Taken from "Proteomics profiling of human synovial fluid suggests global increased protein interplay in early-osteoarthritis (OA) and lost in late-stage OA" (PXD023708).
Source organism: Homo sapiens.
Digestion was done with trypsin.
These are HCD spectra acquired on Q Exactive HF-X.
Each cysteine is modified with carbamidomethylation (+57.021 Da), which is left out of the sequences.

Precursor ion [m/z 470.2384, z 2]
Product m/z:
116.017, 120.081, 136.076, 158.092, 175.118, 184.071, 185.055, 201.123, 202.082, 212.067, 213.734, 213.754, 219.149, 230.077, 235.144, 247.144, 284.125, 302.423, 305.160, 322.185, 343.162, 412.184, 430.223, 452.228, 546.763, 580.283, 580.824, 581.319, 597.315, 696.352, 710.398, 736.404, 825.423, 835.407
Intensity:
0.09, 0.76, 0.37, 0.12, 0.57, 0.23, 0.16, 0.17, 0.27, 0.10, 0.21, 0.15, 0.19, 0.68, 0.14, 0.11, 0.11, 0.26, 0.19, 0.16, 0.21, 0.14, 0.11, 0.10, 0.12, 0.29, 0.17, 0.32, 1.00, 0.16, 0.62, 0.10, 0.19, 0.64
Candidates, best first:
1. NDLQFFR, secure
Modified residues: none | Formula: C43H62N12O12 | Share of listed intensity explained: 57% | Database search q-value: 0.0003 | Protein: Zinc-alpha-2-glycoprotein (AZGP1, P25311) | Position in protein: 54-60 | Protein's organism: Homo sapiens | Measured neutral mass: 938.462 Da | Peptide ends: one end was not made by the enzyme | Order not shown by the fragments: Q4-F5
Identified fragments: 120.08 imm. F, 158.09 y1-NH3, 175.12 y1, 202.08 a2, 212.07 b2-H2O, 230.08 b2, 305.16 y2-NH3, 322.19 y2, 343.16 b3, 452.23 y3-NH3, 580.28 y4-NH3, 597.32 y4, 710.40 y5, 825.42 y6